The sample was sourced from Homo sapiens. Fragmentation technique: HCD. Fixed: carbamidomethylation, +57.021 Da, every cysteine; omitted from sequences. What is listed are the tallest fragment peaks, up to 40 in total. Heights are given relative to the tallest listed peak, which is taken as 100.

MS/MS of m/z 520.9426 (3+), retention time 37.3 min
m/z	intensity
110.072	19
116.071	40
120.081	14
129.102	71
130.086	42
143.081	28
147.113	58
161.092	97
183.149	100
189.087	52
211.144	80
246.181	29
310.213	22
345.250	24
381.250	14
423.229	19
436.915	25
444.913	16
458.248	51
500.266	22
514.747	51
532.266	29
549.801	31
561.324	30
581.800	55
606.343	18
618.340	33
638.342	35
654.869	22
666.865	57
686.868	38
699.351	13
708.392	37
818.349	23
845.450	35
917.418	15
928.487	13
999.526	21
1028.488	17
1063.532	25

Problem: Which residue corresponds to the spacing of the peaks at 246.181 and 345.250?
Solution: They sit 99.069 apart, and that matches valine (V) (residue mass 99.068).

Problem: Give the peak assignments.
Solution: 147.11: y1 +K, 246.18: y2 +V, 345.25: y3 +V, 561.32: y5 +TD, 708.39: y6 +F, 845.45: y7 +H, 423.23: y7^2, 1063.53: y9 +AM[+15.9949], 532.27: y9^2, 581.80: y10^2 +V, 638.34: y11^2 +L, 686.87: y12^2 +P, 458.25: y12^3, 189.09: b2 +TS, 129.10: y1-18, 130.09: y1-17, 928.49: y8-64, 999.53: y9-64, 500.27: y9-64^2, 549.80: y10-64^2, 606.34: y11-64^2, 654.87: y12-64^2, 161.09: a2, 183.15: internal PL-28, 211.14: internal PL, 310.21: internal PLV, 381.25: internal PLVA, 110.07: H immonium, 120.08: F immonium

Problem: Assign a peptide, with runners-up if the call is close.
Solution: {"TSPLVAM[+15.9949]HFTDVVK": "almost certain, 99%"}